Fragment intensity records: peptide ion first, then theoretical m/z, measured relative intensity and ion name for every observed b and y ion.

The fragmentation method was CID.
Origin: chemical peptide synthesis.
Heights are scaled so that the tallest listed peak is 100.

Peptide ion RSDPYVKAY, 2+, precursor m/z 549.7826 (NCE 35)
182.081, 9 <y1>
244.140, 2 <b2>
253.118, 10 <y2>
310.145, 2 <b5(2+)>
322.176, 1 <y5(2+)>
359.167, 66 <b3>
381.213, 15 <y3>
423.727, 5 <b7(2+)>
428.216, 1 <y7(2+)>
456.220, 2 <b4>
459.246, 100 <b8(2+)>
471.732, 1 <y8(2+)>
480.282, 4 <y4>
619.283, 11 <b5>
643.345, 1 <y5>
718.352, 65 <b6>
740.398, 45 <y6>
846.447, 32 <b7>
855.425, 1 <y7>
917.484, 3 <b8>
942.457, 1 <y8>

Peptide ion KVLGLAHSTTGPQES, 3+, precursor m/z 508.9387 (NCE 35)
171.131, 1 <b3(2+)>
228.171, 1 <b2>
235.092, 5 <y2>
341.255, 1 <b3>
360.232, 2 <b7(2+)>
363.151, 1 <y3>
398.276, 1 <b4>
403.748, 1 <b8(2+)>
454.272, 3 <b9(2+)>
460.204, 1 <y4>
472.209, 1 <y9(2+)>
504.795, 1 <b10(2+)>
511.360, 1 <b5>
517.225, 1 <y5>
533.306, 6 <b11(2+)>
564.270, 1 <y11(2+)>
581.833, 3 <b12(2+)>
618.273, 1 <y6>
645.862, 100 <b13(2+)>
649.323, 1 <y13(2+)>
698.857, 2 <y14(2+)>
710.383, 72 <b14(2+)>
719.321, 1 <y7>
719.456, 1 <b7>
806.353, 1 <y8>
806.488, 1 <b8>
907.536, 1 <b9>
1008.584, 1 <b10>
1065.605, 1 <b11>
1127.533, 1 <y11>
1162.658, 1 <b12>

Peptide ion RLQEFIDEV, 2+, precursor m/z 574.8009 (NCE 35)
247.129, 3 <y2>
270.192, 2 <b2>
337.685, 1 <b5(2+)>
362.156, 17 <y3>
394.227, 3 <b6(2+)>
398.251, 7 <b3>
451.740, 8 <b7(2+)>
475.240, 7 <y4>
516.261, 100 <b8(2+)>
527.294, 9 <b4>
622.308, 6 <y5>
674.362, 17 <b5>
751.351, 4 <y6>
787.446, 57 <b6>
879.409, 1 <y7>
902.473, 17 <b7>
992.494, 1 <y8>
1031.516, 19 <b8>

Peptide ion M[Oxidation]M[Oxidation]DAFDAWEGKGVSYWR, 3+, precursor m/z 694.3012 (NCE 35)
295.078, 6 <b2>
306.150, 1 <y4(2+)>
361.198, 3 <y2>
384.195, 3 <y6(2+)>
410.105, 6 <b3>
448.243, 7 <y7(2+)>
476.754, 16 <y8(2+)>
481.142, 6 <b4>
524.262, 7 <y3>
541.275, 9 <y9(2+)>
611.294, 24 <y4>
628.211, 11 <b5>
634.315, 15 <y10(2+)>
657.760, 72 <b11(2+)>
669.833, 36 <y11(2+)>
686.271, 46 <b12(2+)>
710.362, 5 <y5>
727.347, 27 <y12(2+)>
743.237, 9 <b6>
767.383, 29 <y6>
800.881, 31 <y13(2+)>
814.275, 6 <b7>
836.399, 54 <y14(2+)>
860.853, 4 <b15(2+)>
893.913, 100 <y15(2+)>
895.478, 2 <y7>
952.500, 13 <y8>
953.892, 11 <b16(2+)>
1000.354, 4 <b8>
1081.542, 6 <y9>
1129.396, 4 <b9>
1186.418, 1 <b10>
1267.622, 1 <y10>
1314.513, 1 <b11>
1338.659, 1 <y11>
1600.754, 1 <y13>

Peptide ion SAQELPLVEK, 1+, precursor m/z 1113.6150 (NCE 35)
375.224, 5 <y3>
416.178, 4 <b4>
488.308, 2 <y4>
529.262, 10 <b5>
585.361, 100 <y5>
626.314, 3 <b6>
698.445, 18 <y6>
739.398, 9 <b7>
827.487, 6 <y7>
838.467, 26 <b8>
955.546, 4 <y8>
967.509, 11 <b9>
1026.583, 1 <y9>

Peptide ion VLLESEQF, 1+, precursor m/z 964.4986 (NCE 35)
294.145, 3 <y2>
326.244, 2 <b3>
423.187, 2 <y3>
455.286, 11 <b4>
510.219, 7 <y4>
542.318, 7 <b5>
639.262, 11 <y5>
671.361, 44 <b6>
752.346, 28 <y6>
799.420, 100 <b7>
865.430, 1 <y7>

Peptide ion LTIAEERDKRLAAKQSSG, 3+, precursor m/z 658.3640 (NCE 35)
215.139, 1 <b2>
250.103, 1 <y3>
289.151, 1 <y6(2+)>
328.223, 2 <b3>
378.162, 3 <y4>
381.211, 1 <y8(2+)>
399.260, 9 <b4>
407.227, 5 <b7(2+)>
459.262, 4 <y9(2+)>
506.257, 6 <y5>
523.309, 100 <y10(2+)>
528.303, 6 <b5>
528.788, 6 <b9(2+)>
577.294, 6 <y6>
580.823, 13 <y11(2+)>
606.838, 8 <b10(2+)>
663.380, 1 <b11(2+)>
698.899, 10 <b12(2+)>
723.395, 1 <y13(2+)>
734.418, 11 <b13(2+)>
761.415, 5 <y8>
798.465, 39 <b14(2+)>
813.446, 8 <b7>
823.434, 1 <y15(2+)>
862.494, 10 <b15(2+)>
917.516, 1 <y9>
928.473, 91 <b8>
930.500, 7 <y17(2+)>
949.526, 1 <b17(2+)>
1045.611, 1 <y10>
1056.568, 2 <b9>
1160.638, 1 <y11>
1467.828, 1 <b13>